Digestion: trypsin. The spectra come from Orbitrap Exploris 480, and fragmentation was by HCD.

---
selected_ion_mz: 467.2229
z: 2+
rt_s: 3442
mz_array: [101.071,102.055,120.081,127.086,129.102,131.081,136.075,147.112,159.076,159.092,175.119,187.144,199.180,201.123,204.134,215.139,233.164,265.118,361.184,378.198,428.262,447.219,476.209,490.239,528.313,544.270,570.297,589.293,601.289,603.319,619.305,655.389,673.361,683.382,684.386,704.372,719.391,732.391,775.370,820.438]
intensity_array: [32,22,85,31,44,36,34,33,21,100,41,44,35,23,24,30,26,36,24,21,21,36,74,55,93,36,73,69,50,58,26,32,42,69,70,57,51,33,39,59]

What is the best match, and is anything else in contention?
SAWLN(deam)GER
Est. probability: 99%

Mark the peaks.
175.119  y1
361.184  y3
476.209  y4
589.293  y5
775.370  y6
159.076  b2
131.081  a2
102.055  immonium E
159.092  immonium W

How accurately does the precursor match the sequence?
Against the calculated m/z of 467.2249, the error is -4.2 ppm.

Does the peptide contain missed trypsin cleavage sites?
No missed cleavages.

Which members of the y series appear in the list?
y1, y3, y4, y5 and y6.

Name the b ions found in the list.
b2.